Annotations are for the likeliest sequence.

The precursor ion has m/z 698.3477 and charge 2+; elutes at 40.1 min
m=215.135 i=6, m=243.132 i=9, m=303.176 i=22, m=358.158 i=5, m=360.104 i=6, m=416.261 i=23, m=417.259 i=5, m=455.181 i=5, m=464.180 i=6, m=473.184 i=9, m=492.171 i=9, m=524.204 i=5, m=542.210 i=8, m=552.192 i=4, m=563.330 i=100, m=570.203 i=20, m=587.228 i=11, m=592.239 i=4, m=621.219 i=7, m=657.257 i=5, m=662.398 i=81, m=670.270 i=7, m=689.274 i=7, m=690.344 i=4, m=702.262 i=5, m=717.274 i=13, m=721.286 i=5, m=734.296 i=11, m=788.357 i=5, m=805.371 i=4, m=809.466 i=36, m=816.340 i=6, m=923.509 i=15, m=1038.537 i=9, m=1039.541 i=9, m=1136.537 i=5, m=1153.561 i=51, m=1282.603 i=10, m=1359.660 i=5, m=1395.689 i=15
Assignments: y3 303.176, y4 416.261, y5 563.330, y6 662.398, y7 809.466, y8 923.509, y9 1038.537, y10 1153.561, y11 1282.603, b2 243.132, b3 358.158, b4 473.184, b5 587.228, b6 734.296, y10-NH3 1136.537, b4-H2O 455.181, b5-NH3 570.203, b6-NH3 717.274, b7-NH3 816.340, a2 215.135, prec 1395.689, internal EDD 360.104, internal DDNF 492.171, y9 isotope 1039.541
ID: LEDDNFVFLGAR
Est. probability: 0.99
Other contenders: none
Modified residues: none | Elemental formula: C63H94N16O20 | Calculated mass: 1394.6830 Da | Error: -1.6 ppm | Intensity explained: 85% | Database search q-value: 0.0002

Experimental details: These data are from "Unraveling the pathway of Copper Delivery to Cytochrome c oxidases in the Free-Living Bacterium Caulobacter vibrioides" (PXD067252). Source organism: Caulobacter vibrioides NA1000. Experimental condition: strain: NA1000; material: whole cells. Protein cleavage by trypsin. Instrument for these spectra: timsTOF Pro.